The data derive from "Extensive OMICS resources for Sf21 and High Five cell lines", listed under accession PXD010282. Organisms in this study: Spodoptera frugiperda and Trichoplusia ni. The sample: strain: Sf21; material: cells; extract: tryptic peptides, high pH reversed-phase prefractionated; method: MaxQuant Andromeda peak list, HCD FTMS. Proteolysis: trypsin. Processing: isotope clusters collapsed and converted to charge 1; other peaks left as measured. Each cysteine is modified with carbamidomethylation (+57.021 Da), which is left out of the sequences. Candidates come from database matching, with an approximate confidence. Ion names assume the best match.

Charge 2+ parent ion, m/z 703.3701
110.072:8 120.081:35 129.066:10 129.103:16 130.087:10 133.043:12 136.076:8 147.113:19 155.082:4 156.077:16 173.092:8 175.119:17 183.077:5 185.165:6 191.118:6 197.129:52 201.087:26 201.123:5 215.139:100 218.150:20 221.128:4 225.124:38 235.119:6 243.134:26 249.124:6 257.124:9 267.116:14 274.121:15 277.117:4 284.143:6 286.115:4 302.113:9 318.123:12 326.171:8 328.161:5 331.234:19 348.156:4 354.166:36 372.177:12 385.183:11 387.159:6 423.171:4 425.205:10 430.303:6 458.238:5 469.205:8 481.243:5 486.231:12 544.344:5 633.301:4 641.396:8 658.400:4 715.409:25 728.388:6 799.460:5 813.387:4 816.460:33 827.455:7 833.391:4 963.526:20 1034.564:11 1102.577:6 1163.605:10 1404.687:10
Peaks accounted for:
147.113: y1 +K
218.150: y2 +A
331.234: y3 +I
430.303: y4 +V
544.344: y5 +N
715.409: y7 +GN
816.460: y8 +T
963.526: y9 +F
1034.564: y10 +A
1163.605: y11 +E
243.134: b2 +EI
372.177: b3 +E
129.103: y1-H2O
130.087: y1-NH3
201.123: y2-NH3
225.124: b2-H2O
354.166: b3-H2O
425.205: b4-H2O
215.139: a2
173.092: int. EA-CO
183.077: int. EA-H2O
201.087: int. EA
221.128: int. FT-CO
249.124: int. FT
286.115: int. GNN
328.161: int. NNV
348.156: int. EAF
385.183: int. GNNV
387.159: int. TGNN
120.081: Imm-F
Rank 1: EIEAFTGNNVIAK, 0.99
Mods: none | Mass error: +0.5 ppm | Share of listed intensity explained: 63% | Cleavages seen: 10 of 12 | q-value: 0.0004 | Observed mass: 1404.726 Da